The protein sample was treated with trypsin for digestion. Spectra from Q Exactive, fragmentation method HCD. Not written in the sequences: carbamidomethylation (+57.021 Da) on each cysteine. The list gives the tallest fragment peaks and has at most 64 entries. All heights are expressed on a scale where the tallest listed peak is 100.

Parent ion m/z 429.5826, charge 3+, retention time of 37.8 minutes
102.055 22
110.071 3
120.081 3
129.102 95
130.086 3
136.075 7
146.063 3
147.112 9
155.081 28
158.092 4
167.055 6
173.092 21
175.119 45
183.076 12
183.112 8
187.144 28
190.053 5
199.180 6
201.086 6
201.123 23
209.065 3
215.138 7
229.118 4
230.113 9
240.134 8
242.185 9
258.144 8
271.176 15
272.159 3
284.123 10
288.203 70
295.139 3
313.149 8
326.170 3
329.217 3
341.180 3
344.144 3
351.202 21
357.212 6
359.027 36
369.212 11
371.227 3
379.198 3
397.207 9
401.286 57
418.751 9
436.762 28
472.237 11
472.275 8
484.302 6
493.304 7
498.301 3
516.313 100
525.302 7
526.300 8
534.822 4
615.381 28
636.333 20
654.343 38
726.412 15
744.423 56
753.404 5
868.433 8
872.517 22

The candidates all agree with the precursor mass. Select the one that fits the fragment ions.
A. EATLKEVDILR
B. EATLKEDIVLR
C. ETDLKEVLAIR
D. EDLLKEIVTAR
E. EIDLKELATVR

Option A: EATLKEVDILR. How many b and y ions match? 11 for A, 9 for B, 2 for C, 1 for D and 1 for E.

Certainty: 0.99
Assigned peaks: y1 175.119; y2 288.203; y3 401.286; y4 516.313; y5 615.381; y6 744.423; y7 872.517; y7²⁺ 436.762; y8²⁺ 493.304; b2 201.086; b5²⁺ 272.159; y1-NH3 158.092; y2-NH3 271.176; y4-H2O 498.301; y6-H2O 726.412; y8-H2O²⁺ 484.302; y9-H2O²⁺ 534.822; b2-H2O 183.076; b3-H2O 284.123; b4-H2O 397.207; b5-H2O 525.302; b6-H2O 654.343; b8-H2O 868.433; a1 102.055; a2 173.092; int(TL-CO) 187.144; int(EV-CO) 201.123; int(TL) 215.138; int(EV) 229.118; int(KE-H2O) 240.134; int(LK) 242.185; int(KE) 258.144; int(EVD) 344.144; int(KEV) 357.212; int(LKE) 371.227; int(KEVD) 472.237; int(TLKE) 472.275